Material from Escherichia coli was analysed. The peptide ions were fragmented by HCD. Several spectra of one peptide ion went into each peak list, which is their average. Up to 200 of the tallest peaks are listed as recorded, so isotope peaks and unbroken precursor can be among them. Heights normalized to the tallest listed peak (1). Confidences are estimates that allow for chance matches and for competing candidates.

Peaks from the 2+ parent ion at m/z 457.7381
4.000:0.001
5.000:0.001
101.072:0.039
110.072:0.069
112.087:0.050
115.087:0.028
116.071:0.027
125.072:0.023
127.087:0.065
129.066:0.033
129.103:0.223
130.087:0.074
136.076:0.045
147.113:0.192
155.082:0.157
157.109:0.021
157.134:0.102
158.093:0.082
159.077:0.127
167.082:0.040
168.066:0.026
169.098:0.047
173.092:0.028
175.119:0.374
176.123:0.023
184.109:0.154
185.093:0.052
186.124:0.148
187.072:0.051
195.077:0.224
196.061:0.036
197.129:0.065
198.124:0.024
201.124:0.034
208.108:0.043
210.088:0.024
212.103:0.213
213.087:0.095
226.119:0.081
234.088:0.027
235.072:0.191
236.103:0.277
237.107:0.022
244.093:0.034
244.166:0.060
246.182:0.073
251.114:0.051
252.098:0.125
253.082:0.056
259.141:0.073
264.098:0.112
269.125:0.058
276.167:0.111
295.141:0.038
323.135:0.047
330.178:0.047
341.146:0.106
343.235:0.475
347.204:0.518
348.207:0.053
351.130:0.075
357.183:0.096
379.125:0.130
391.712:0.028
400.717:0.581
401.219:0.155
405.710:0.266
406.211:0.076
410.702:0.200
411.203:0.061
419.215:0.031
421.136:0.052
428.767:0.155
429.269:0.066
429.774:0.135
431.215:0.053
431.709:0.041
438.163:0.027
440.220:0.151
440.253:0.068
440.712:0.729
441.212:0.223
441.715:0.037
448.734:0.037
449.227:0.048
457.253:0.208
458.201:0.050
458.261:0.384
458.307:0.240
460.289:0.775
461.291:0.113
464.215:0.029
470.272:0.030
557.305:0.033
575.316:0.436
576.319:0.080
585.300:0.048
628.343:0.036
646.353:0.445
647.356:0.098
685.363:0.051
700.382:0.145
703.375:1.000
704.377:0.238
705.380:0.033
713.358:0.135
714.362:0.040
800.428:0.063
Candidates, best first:
- NPGADIATR - almost certain
Mods: none | Elemental formula: C37H63N13O14 | Matched intensity: 53%
Peak assignments: 703.375 is y7; 460.289 is y4; 400.717 is y8(2+); 347.204 is y3; 646.353 is y6; 575.316 is y5; 175.119 is y1; 704.377 is y7 M+1; 195.077 is b2-NH3; 212.103 is b2; 155.082 is internal-PG; 401.219 is y8(2+) M+1; 184.109 is a2; 159.077 is internal-AD-CO; 252.098 is b3-NH3; 461.291 is y4 M+1; 276.167 is y2; 341.146 is internal-PGAD; 647.356 is y6 M+1; 357.183 is internal-GADI; 158.093 is y1-NH3; 226.119 is internal-PGA; 576.319 is y5 M+1; 259.141 is y2-NH3; 127.087 is internal-PG-CO; 800.428 is y8; 269.125 is b3; 348.207 is y3 M+1; 251.114 is b3-H2O; 685.363 is y7-H2O; 187.072 is internal-AD; 112.087 is immonium R-NH3; 449.227 is precursor-NH3(2+); 330.178 is y3-NH3; 323.135 is b4-NH3; 101.072 is internal-GA-CO; 448.734 is precursor-H2O(2+); 628.343 is y6-H2O; 244.093 is internal-GAD; 129.066 is internal-GA; 557.305 is y5-H2O; 705.380 is y7 M+2; 391.712 is y8-H2O(2+); 173.092 is internal-AT; 438.163 is b5-NH3; 176.123 is y1 M+1; 157.109 is y1-H2O